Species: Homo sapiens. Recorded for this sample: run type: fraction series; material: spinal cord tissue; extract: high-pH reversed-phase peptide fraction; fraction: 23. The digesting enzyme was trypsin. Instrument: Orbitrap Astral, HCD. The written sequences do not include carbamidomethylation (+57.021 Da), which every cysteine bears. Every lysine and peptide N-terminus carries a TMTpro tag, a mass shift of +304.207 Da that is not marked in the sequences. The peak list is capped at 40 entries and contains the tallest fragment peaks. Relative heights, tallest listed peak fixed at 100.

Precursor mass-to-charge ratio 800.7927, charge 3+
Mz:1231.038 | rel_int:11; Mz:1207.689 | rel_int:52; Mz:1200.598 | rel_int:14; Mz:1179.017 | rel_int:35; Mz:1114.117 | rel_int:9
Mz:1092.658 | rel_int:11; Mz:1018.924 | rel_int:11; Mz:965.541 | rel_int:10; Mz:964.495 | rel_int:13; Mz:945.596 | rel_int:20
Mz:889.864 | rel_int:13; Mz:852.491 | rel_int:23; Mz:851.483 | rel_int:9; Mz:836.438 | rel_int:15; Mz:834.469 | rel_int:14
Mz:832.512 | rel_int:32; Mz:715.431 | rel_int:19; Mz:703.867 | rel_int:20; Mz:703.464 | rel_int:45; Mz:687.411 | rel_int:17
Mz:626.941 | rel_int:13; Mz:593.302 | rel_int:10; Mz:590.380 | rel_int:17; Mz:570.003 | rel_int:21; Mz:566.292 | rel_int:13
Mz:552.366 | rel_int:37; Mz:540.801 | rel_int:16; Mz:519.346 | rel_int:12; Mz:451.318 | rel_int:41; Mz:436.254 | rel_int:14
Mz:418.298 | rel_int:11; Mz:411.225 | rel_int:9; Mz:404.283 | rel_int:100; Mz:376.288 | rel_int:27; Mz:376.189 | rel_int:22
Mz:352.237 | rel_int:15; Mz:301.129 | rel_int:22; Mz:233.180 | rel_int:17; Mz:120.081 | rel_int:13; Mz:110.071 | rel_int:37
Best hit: LTAIELFDILDHYTK 0.99
Modified residues: only the fixed ones | Theoretical neutral mass: 2399.3597 Da | Precursor error: -1.4 ppm | Share of listed intensity explained: 52% | Cleavages seen: 13 of 14 | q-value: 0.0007 | Source protein: 2-hydroxyacylsphingosine 1-beta-galactosyltransferase (UGT8, Q16880) | Residues: 98-112 | Taxon: Homo sapiens | Residues whose order the peaks leave open: L10-D11
Labelled peaks:
Mz:1231.038 | rel_int:11 | id:n/a; Mz:1207.689 | rel_int:52 | id:b8; Mz:1200.598 | rel_int:14 | id:n/a; Mz:1179.017 | rel_int:35 | id:n/a; Mz:1114.117 | rel_int:9 | id:n/a
Mz:1092.658 | rel_int:11 | id:b7; Mz:1018.924 | rel_int:11 | id:n/a; Mz:965.541 | rel_int:10 | id:n/a; Mz:964.495 | rel_int:13 | id:n/a; Mz:945.596 | rel_int:20 | id:b6
Mz:889.864 | rel_int:13 | id:n/a; Mz:852.491 | rel_int:23 | id:y4; Mz:851.483 | rel_int:9 | id:n/a; Mz:836.438 | rel_int:15 | id:n/a; Mz:834.469 | rel_int:14 | id:y4-H2O
Mz:832.512 | rel_int:32 | id:b5; Mz:715.431 | rel_int:19 | id:y3; Mz:703.867 | rel_int:20 | id:n/a; Mz:703.464 | rel_int:45 | id:b4; Mz:687.411 | rel_int:17 | id:n/a
Mz:626.941 | rel_int:13 | id:n/a; Mz:593.302 | rel_int:10 | id:n/a; Mz:590.380 | rel_int:17 | id:b3; Mz:570.003 | rel_int:21 | id:n/a; Mz:566.292 | rel_int:13 | id:n/a
Mz:552.366 | rel_int:37 | id:y2; Mz:540.801 | rel_int:16 | id:y6++; Mz:519.346 | rel_int:12 | id:b2; Mz:451.318 | rel_int:41 | id:y1; Mz:436.254 | rel_int:14 | id:n/a
Mz:418.298 | rel_int:11 | id:b1; Mz:411.225 | rel_int:9 | id:n/a; Mz:404.283 | rel_int:100 | id:n/a; Mz:376.288 | rel_int:27 | id:n/a; Mz:376.189 | rel_int:22 | id:int. LFD
Mz:352.237 | rel_int:15 | id:n/a; Mz:301.129 | rel_int:22 | id:int. HY; Mz:233.180 | rel_int:17 | id:n/a; Mz:120.081 | rel_int:13 | id:imm. F; Mz:110.071 | rel_int:37 | id:imm. H